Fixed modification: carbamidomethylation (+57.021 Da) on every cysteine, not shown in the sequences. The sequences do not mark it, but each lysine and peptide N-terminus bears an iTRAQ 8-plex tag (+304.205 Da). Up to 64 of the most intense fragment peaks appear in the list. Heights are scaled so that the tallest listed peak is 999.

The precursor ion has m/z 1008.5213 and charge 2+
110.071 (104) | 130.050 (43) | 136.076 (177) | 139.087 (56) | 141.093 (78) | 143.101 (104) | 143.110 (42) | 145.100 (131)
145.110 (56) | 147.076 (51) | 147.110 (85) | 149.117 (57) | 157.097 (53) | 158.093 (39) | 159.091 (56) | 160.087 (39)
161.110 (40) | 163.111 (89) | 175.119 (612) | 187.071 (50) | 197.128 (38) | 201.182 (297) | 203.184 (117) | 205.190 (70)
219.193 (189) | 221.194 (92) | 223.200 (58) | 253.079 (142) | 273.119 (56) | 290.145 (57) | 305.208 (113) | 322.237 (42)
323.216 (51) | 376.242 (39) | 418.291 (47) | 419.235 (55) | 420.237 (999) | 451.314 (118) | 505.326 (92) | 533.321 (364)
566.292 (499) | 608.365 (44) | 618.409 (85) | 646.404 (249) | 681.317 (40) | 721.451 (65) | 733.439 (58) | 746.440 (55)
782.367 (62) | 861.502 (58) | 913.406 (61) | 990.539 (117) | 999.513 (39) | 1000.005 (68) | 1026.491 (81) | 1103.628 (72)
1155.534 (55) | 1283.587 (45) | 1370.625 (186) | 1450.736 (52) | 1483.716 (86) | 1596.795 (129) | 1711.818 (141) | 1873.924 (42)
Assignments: 175.119: y1+; 290.145: y2+; 566.292: y4+; 681.317: y5+; 782.367: y6+; 913.406: y7+; 1026.491: y8+; 1155.534: y9+; 1283.587: y10+; 1370.625: y11+; 1483.716: y12+; 1596.795: y13+; 420.237: b1+; 533.321: b2+; 646.404: b3+; 733.439: b4+; 861.502: b5+; 990.539: b6+; 1103.628: b7+; 1450.736: b10+; 158.093: y1-NH3+; 273.119: y2-NH3+; 505.326: a2+; 618.409: a3+; 999.513: parent-H2O++; 1000.005: parent-NH3++; 136.076: immonium Y
Leading candidate: DLLSQELMTDYLDR
ID confidence: 99%
Modified residues: only the fixed ones
Mass error: +4.6 ppm
Neutral mass: 2015.028 Da

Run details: The sample was taken from Penaeus vannamei. The sample: material: hepatopancreas; treatment: white spot syndrome virus infection; time: 12 h post infection. Peptides were generated by digestion with trypsin. Data were collected on Q Exactive HF.